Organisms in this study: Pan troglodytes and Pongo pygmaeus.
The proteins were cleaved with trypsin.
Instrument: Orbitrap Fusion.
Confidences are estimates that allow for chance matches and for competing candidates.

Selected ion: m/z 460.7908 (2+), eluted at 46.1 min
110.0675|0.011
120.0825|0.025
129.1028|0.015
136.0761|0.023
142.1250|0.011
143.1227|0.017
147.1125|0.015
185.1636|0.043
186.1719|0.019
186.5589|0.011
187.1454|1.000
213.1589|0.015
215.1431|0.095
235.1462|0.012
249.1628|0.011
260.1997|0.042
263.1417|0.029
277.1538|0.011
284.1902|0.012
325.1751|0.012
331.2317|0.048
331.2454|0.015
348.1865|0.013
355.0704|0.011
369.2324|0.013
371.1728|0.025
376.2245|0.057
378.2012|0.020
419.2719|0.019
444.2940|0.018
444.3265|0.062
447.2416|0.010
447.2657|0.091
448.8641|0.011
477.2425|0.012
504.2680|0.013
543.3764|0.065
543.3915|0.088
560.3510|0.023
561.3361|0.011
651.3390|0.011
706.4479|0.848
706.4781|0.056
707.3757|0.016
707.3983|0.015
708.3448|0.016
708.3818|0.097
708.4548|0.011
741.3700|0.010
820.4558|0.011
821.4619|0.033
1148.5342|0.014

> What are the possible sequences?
{"TIYVIALK": "99%"}

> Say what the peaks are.
129.1028 (y1-H2O); 136.0761 (Y immonium); 147.1125 (y1); 185.1636 (int(VI-CO)); 187.1454 (a2); 213.1589 (int(VI)); 215.1431 (b2); 235.1462 (int(YV-CO)); 249.1628 (int(IY-CO)); 260.1997 (y2); 263.1417 (int(YV)); 277.1538 (int(IY)); 331.2317 (y3); 376.2245 (int(IYV)); 378.2012 (b3); 444.3265 (y4); 543.3915 (y5); 706.4479 (y6)

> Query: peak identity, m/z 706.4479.
The identity of the m/z 706.4479 peak is y6: the last 6 residues (YVIALK), charge 1+.